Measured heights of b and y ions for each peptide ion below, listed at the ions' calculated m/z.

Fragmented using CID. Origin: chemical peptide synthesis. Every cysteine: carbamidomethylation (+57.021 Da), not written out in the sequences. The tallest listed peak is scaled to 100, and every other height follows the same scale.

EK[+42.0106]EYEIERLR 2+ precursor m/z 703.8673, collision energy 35
288.203|13 = y2;300.155|6 = b2;343.719|4 = y5 2+;408.240|3 = y6 2+;417.698|1 = b6 2+;
429.198|10 = b3;444.304|33 = y3;489.772|51 = y7 2+;554.293|10 = y8 2+;573.347|5 = y4;
592.261|3 = b4;616.812|2 = b9 2+;639.346|100 = y9 2+;686.431|41 = y5;721.304|4 = b5;
815.473|4 = y6;834.388|4 = b6;963.431|5 = b7;978.537|10 = y7;1107.579|4 = y8;
1119.532|11 = b8;1232.616|20 = b9

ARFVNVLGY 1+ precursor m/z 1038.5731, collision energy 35
352.187|3 = y3;375.214|10 = b3;451.255|2 = y4;474.282|18 = b4;565.298|3 = y5;
588.325|44 = b5;687.394|34 = b6;800.478|49 = b7;811.435|4 = y7;857.499|100 = b8;
967.536|7 = y8

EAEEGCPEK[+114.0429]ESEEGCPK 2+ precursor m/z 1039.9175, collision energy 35
404.196|3 = y3;459.172|2 = b4;461.218|11 = y4;590.260|11 = y5;676.224|8 = b6;
702.309|27 = y11 2+;719.303|6 = y6;773.277|2 = b7;782.324|10 = y12 2+;806.335|33 = y7;
809.812|1 = b13 2+;810.835|23 = y13 2+;875.356|17 = y14 2+;902.320|4 = b8;918.338|2 = b15 2+;
935.378|29 = y8;939.878|14 = y15 2+;966.865|2 = b16 2+;975.396|6 = y16 2+;1144.458|6 = b9;
1177.515|19 = y9;1273.500|7 = b10;1306.558|2 = y10;1360.532|2 = b11;1403.611|100 = y11;
1489.575|4 = b12;1563.641|5 = y12;1618.617|4 = b13;1620.663|13 = y13;1675.639|1 = b14;
1749.705|1 = y14;1835.669|7 = b15

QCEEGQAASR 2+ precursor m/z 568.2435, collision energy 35
262.151|47 = y2;289.096|12 = b2;333.188|65 = y3;404.225|100 = y4;532.284|35 = y5;
547.182|41 = b4;589.305|59 = y6;604.203|12 = b5;718.348|29 = y7;732.262|12 = b6;
847.390|29 = y8

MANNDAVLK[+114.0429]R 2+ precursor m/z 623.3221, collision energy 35
175.119|1 = y1;203.085|3 = b2;317.128|6 = b3;417.257|47 = y2;431.171|6 = b4;
465.262|4 = y7 2+;522.283|59 = y8 2+;530.341|100 = y3;536.266|2 = b9 2+;546.198|26 = b5;
557.802|34 = y9 2+;629.409|29 = y4;700.446|56 = y5;716.303|10 = b7;815.473|25 = y6;
829.387|6 = b8;929.516|18 = y7;1043.559|11 = y8;1071.525|16 = b9;1114.596|2 = y9

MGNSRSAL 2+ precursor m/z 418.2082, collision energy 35
132.102|9 = y1;189.069|15 = b2;203.139|4 = y2;290.171|3 = y3;303.112|8 = b3;
324.177|5 = y6 2+;352.688|15 = y7 2+;390.144|4 = b4;446.272|8 = y4;533.304|21 = y5;
546.245|10 = b5;633.277|7 = b6;647.347|37 = y6;704.314|100 = b7